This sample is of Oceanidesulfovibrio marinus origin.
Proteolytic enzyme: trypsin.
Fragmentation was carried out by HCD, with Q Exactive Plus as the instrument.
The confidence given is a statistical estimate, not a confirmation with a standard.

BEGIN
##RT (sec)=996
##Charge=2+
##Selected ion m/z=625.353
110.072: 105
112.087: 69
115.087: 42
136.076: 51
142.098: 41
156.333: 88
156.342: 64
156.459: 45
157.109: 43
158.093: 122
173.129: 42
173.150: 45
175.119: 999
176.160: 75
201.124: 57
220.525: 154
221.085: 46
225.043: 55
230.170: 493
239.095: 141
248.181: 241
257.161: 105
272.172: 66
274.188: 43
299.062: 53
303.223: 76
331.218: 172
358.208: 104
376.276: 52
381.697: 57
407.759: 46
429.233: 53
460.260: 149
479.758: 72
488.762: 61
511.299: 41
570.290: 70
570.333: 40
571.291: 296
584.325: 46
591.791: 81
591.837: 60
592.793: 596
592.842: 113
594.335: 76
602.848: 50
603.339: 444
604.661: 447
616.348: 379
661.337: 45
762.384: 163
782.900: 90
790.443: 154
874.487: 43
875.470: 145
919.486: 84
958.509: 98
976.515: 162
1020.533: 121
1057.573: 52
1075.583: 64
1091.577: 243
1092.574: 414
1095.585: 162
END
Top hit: (tmt)-TEGSGTLTVR (0.99)
Mods: a TMT 6/10/11-plex tag on the N-terminus; Elemental formula: C49[13C]4H93N14[15N]O19; Matched intensity: 42%; Cleavages seen: 7 of 9; From protein: ABC transporter ATP-binding protein (DQK91_11135, A0A6P1ZG30); Neutral mass: 1248.691 Da
Peak identities: 112.087 [imm. R-NH3], 157.109 [y1-H2O], 158.093 [y1-NH3], 175.119 [y1], 230.170 [tag ion], 257.161 [y2-NH3], 274.188 [y2], 303.223 [a1], 331.218 [b1], 358.208 [y3-NH3], 460.260 [b2], 616.348 [prec-H2O^2], 661.337 [b5], 762.384 [b6], 790.443 [y8], 875.470 [b7], 919.486 [y9], 958.509 [b8-H2O], 976.515 [b8], 1057.573 [b9-H2O], 1075.583 [b9]